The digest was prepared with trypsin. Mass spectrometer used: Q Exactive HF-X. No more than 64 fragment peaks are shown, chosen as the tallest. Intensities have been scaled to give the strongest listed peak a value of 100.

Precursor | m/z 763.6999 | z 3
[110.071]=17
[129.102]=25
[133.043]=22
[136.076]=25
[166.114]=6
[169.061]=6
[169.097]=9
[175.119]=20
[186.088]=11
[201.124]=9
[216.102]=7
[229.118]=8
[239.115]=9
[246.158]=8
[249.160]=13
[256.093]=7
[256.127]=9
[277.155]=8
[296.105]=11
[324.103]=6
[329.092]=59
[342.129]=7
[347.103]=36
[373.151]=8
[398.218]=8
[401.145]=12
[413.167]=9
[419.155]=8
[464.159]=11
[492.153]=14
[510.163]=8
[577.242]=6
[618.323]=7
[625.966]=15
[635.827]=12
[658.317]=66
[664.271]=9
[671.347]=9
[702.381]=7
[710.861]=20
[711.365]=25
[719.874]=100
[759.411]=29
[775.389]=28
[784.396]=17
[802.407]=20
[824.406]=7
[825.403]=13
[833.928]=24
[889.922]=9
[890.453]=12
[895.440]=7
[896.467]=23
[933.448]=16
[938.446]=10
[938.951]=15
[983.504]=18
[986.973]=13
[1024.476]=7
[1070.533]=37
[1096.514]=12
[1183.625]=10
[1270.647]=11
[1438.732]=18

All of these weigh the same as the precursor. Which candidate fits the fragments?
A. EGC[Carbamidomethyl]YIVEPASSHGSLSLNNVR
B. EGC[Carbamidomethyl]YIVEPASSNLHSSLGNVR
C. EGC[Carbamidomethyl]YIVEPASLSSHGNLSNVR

The answer is C, EGC[Carbamidomethyl]YIVEPASLSSHGNLSNVR.

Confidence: confident, 99%
Matched peaks: H immonium at 110.071, C(cam) immonium at 133.043, Y immonium at 136.076, b2-H2O+ at 169.061, internal PA at 169.097, y1+ at 175.119, internal SL at 201.124, internal VE at 229.118, internal YI-CO at 249.160, internal PAS at 256.127, internal YI at 277.155, internal C[Carbamidomethyl]Y-CO at 296.105, internal C[Carbamidomethyl]Y at 324.103, b3-H2O+ at 329.092, b3+ at 347.103, b4-H2O+ at 492.153, b4+ at 510.163, y12++ at 635.827, y13++ at 671.347, y6+ at 702.381, y14-H2O++ at 710.861, y14-NH3++ at 711.365, y14++ at 719.874, y7+ at 759.411, y15-H2O++ at 775.389, y15++ at 784.396, y16++ at 833.928, y8+ at 896.467, y9+ at 983.504, y10+ at 1070.533, y11+ at 1183.625, y12+ at 1270.647, y14+ at 1438.732